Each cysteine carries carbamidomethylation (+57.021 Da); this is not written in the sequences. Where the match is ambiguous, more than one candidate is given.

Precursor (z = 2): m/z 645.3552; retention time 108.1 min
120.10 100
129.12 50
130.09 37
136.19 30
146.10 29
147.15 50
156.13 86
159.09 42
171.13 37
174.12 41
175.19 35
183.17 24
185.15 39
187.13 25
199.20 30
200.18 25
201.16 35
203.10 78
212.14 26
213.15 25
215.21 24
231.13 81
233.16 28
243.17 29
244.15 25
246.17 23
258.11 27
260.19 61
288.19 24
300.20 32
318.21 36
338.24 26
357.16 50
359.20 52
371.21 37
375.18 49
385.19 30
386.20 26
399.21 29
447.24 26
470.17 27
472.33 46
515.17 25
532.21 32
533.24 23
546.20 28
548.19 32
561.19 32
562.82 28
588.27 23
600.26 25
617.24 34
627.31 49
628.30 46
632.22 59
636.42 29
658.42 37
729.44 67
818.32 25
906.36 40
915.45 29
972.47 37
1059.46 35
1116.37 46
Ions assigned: 147.15 is y1; 260.19 is y2; 359.20 is y3; 472.33 is y4; 658.42 is y5; 729.44 is y6; 915.45 is y7; 972.47 is y8; 1059.46 is y9; 174.12 is b1; 231.13 is b2; 318.21 is b3; 375.18 is b4; 561.19 is b5; 632.22 is b6; 818.32 is b7; 129.12 is y1-H2O; 243.17 is y2-NH3; 300.20 is b3-H2O; 357.16 is b4-H2O; 146.10 is a1; 203.10 is a2; 636.42 is prec-H2O++; 120.10 is Imm-F; 159.09 is Imm-W
Call: [Delta:H(2)C(2)]-FGSGWAWLVLK
P(correct): 0.90
PTMs: an acetaldehyde adduct on the N-terminus
Calculated mass: 1288.6968 Da
Precursor mass error: -0.8 ppm
Share of listed intensity explained: 49%
Cleavages seen: 10 of 10
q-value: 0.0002

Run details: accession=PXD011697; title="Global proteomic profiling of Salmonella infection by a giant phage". Sample origin: Salmonella phage SPN3US. Conditions of this sample: material: cells; medium: M9CA medium with glucose. The peptides come from proteins digested with trypsin. Recorded on Orbitrap Fusion Lumos. The fragment scans are low resolution (about ±0.5 m/z).